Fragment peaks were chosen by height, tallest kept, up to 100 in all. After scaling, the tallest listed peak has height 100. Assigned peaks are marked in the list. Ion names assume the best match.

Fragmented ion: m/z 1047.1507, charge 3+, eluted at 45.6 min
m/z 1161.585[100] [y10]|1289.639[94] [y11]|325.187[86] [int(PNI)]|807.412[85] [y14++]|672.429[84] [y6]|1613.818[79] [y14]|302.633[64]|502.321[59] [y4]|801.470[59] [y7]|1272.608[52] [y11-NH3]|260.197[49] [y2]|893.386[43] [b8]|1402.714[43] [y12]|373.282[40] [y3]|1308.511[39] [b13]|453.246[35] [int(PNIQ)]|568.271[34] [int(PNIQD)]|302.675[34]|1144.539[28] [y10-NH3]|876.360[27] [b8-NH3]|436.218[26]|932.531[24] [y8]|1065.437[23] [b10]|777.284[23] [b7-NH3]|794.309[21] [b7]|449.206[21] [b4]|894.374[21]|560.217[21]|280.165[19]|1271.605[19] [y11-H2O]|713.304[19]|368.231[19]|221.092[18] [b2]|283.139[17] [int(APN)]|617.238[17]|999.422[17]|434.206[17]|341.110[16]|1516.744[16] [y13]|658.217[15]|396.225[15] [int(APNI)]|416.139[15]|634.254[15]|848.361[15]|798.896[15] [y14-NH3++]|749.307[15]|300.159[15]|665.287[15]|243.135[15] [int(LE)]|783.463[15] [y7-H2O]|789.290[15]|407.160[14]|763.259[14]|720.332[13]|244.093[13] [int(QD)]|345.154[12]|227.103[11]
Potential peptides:
* YGLDAC[Carbamidomethyl]NVGDEGGFAPNIQDNMEGLELLK - 0.99
Formula: C134H207N35O48S2
Monoisotopic mass: 3138.4274 Da
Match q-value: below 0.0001
Protein match: Enolase (EmuJ_000514200, A0A068Y6F2)
Species: Echinococcus multilocularis
Order not fixed by the main ion series: Y1-G2, L3-D4, A5-N7, G9-D10, E11-G13, F14-A15, D20-N21, G24-L25, L28-K29

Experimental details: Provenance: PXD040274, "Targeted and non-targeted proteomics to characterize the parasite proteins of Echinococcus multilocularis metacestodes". Species of origin: Echinococcus multilocularis. Sample details: material: metacestode vesicle tissue; method: nanoLC C18, Q Exactive, data-dependent label-free. Protein cleavage by trypsin. Precursors were fragmented using HCD.